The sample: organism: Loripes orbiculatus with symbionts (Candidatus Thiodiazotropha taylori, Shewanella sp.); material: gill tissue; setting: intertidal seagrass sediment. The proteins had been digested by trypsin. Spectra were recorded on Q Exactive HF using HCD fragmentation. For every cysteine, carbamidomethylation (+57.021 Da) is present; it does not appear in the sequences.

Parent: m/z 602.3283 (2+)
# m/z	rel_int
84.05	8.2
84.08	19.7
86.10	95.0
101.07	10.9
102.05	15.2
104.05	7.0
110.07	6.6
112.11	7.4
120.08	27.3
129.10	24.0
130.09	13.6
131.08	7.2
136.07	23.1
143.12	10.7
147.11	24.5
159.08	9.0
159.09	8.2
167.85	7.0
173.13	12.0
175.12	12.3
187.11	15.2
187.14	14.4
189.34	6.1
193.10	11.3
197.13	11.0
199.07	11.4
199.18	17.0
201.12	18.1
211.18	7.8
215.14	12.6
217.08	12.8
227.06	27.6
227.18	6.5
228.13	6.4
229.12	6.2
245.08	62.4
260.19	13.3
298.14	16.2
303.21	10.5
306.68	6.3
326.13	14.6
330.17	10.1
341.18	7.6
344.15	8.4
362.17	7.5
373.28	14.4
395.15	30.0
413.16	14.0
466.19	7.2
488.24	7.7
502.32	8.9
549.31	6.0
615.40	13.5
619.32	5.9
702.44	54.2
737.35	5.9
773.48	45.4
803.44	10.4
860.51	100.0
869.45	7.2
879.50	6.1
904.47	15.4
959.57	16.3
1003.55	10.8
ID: EDVSASLELLK
P(correct): 0.99
PTMs: none
Mass error: +2.2 ppm
Protein match: peptidylprolyl isomerase (JAZ07_18160, A0A9E4N674)
Location: 117-127
Precursor neutral mass: 1202.642 Da
Order not fixed by the main ion series: E1-D2
Matched peaks:
147.11: y1
260.19: y2
373.28: y3
502.32: y4
615.40: y5
702.44: y6
773.48: y7
860.51: y8
959.57: y9
245.08: b2
344.15: b3
129.10: y1-H2O
130.09: y1-NH3
227.06: b2-H2O
326.13: b3-H2O
413.16: b4-H2O
102.05: a1
217.08: a2
131.08: int(SA-CO)
159.08: int(SA)
173.13: int(SL-CO)
187.11: int(VS)
199.18: int(LL-CO)
201.12: int(SL)
227.18: int(LL)
330.17: int(SLE)
84.05: imm E-H2O
84.08: imm K-NH3
86.10: imm L/I